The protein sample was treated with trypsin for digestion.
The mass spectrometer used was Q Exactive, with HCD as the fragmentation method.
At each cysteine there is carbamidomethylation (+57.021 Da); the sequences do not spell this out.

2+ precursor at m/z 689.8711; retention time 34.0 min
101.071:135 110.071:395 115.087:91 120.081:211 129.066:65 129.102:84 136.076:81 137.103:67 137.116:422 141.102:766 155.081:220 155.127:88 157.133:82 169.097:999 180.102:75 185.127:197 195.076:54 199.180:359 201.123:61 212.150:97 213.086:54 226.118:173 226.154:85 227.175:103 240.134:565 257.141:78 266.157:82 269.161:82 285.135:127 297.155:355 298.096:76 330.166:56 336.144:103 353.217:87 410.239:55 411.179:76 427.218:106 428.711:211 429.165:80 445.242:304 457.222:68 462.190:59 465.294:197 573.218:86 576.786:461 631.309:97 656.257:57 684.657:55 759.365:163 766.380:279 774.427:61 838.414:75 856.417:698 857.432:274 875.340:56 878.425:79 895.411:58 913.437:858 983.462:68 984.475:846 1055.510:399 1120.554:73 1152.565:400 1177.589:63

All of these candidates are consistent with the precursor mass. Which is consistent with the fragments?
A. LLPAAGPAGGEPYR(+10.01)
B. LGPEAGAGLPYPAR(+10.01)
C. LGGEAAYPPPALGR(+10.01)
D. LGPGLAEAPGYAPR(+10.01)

Answer: A
Matched b and y ions by option: 13 for A, 2 for B, 3 for C and 2 for D.

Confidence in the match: high
Peak annotations: 169.097 -> int PA, 913.437 -> y9, 984.475 -> y10, 141.102 -> int PA-28, 856.417 -> y8, 240.134 -> int PAA, 576.786 -> y12(2+), 1152.565 -> y12, 1055.510 -> y11, 199.180 -> a2, 297.155 -> int PAAG, 445.242 -> y3, 155.081 -> int GP, 428.711 -> y8(2+), 185.127 -> y1, 226.118 -> int AGP, 759.365 -> y7, 101.071 -> int AG-28, 227.175 -> b2, 631.309 -> y5, 353.217 -> int LPAA, 136.076 -> imm. Y, 838.414 -> y8-18, 457.222 -> y9(2+), 129.066 -> int AG